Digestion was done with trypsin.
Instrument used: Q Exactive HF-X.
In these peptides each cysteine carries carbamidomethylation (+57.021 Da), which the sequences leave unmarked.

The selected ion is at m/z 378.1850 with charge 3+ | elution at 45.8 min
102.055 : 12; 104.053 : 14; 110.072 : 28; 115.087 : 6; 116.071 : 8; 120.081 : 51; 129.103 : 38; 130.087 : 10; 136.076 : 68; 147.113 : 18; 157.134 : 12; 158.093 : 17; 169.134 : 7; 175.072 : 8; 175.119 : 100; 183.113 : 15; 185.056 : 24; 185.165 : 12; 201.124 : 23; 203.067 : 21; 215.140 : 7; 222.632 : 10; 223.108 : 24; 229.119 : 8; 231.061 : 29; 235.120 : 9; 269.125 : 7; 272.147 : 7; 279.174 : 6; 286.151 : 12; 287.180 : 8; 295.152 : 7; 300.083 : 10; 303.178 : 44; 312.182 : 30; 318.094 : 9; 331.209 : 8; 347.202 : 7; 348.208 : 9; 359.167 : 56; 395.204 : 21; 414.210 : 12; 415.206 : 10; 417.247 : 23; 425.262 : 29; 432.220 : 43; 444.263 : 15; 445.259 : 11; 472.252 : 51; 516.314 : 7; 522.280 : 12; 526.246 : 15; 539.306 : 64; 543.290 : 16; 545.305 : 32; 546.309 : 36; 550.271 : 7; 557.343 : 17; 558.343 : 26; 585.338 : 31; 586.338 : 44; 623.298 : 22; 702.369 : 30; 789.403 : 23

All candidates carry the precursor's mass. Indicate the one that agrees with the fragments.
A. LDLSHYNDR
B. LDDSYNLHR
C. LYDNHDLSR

The answer is B. Match counts for b and y ions: 2 for A, 8 for B and 1 for C.

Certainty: 99%
Fragment annotation: H immonium = 110.072, Y immonium = 136.076, y1-NH3 = 158.093, y1 = 175.119, a2 = 201.124, b2 = 229.119, y2-NH3 = 295.152, internal-DDS-H2O = 300.083, y2 = 312.182, internal-DDS = 318.094, y6(2+) = 395.204, y3 = 425.262, y4-NH3 = 522.280, y4 = 539.306, y5 = 702.369, y6 = 789.403